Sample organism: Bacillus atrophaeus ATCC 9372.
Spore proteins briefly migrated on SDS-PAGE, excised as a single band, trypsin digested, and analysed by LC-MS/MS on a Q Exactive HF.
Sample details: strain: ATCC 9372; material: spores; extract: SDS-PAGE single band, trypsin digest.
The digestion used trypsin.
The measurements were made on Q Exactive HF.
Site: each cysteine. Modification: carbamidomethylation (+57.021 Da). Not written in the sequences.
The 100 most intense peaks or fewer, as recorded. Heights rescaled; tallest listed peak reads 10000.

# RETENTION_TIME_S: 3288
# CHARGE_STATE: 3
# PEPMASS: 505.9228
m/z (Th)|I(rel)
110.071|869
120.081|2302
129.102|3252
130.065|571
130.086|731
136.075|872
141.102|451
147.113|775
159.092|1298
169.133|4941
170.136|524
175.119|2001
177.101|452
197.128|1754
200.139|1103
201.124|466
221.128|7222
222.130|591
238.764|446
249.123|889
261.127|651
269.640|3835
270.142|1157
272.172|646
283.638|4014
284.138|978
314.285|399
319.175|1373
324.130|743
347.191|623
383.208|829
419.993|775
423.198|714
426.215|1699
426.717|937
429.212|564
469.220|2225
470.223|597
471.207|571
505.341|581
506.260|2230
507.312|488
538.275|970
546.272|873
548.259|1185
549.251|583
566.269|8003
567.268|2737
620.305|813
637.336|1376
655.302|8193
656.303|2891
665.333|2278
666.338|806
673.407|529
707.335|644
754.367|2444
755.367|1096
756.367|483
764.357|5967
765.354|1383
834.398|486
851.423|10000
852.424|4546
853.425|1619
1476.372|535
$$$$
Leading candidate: GGKADHVPVWYMR
Confidence in the match: almost certain
Modifications: none
Molecular formula: C69H102N20O17S
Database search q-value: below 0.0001
Source protein: Uroporphyrinogen decarboxylase (hemE, A0ABM5LUQ1)
Residues: 15-27
Species: Bacillus atrophaeus
Precursor neutral mass: 1514.747 Da
Residues whose order the peaks leave open: G1-D5, Y11-M12
Peak identities: y1 at 175.119, y3 at 469.220, y4 at 655.302, y5 at 754.367, y6 at 851.423, y6++ at 426.215, b5 at 429.212, b6 at 566.269, b6++ at 283.638, b7 at 665.333, y6-NH3 at 834.398, b6-H2O at 548.259, a6 at 538.275, internal-VP-CO at 169.133, internal-VP at 197.128, internal-KA at 200.139, internal-ADH at 324.130, internal-PVW at 383.208, internal-ADHV at 423.198, internal-PVWY at 546.272, H immonium at 110.071, Y immonium at 136.075, W immonium at 159.092, internal-VP-CO M+1 at 170.136, b6++ M+1 at 284.138, y6++ M+1 at 426.717, y3 M+1 at 470.223, b6 M+1 at 567.268, y4 M+1 at 656.303, b7 M+1 at 666.338, y5 M+1 at 755.367, y5 M+2 at 756.367, y6 M+1 at 852.424, y6 M+2 at 853.425
Probably mixed in: TFGSSWAEK (2+), giving y1 at 147.113, b2 at 249.123, y3 at 347.191, y5 at 620.305, y6 at 707.335, y7 at 764.357